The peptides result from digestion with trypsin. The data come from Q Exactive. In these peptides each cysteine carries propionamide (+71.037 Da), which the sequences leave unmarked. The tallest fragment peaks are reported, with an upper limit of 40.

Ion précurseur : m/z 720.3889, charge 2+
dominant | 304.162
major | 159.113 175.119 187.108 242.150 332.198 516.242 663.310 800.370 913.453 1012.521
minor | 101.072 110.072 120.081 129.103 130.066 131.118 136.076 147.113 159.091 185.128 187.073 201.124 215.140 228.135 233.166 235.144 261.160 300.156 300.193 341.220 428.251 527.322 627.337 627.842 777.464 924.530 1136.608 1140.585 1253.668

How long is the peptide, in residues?
12 residues long.

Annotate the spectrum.
175.119 y1 +R
304.162 y2 +E
516.242 y4 +PD
663.310 y5 +F
800.370 y6 +H
913.453 y7 +L
1012.521 y8 +V
1140.585 y9 +Q
1253.668 y10 +L
627.337 y10^2+
187.108 b2 +SV
300.193 b3 +L
428.251 b4 +Q
527.322 b5 +V
777.464 b7 +LH
924.530 b8 +F
1136.608 b10 +PD
159.113 a2
228.135 int. QV
242.150 int. LQ
341.220 int. VLQ
101.072 Q immonium
110.072 H immonium
120.081 F immonium
627.842 y10^2+ iso1

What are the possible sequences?
#1 SVLQVLHFPDER: 99%

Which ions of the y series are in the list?
y1, y2, y4, y5, y6, y7, y8, y9 and y10.

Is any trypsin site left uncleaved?
Missed cleavages: none.

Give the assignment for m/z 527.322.
The signal at m/z 527.322 corresponds to b5, namely the first 5 residues (SVLQV), charge 1+.

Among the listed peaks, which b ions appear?
b2, b3, b4, b5, b7, b8 and b10.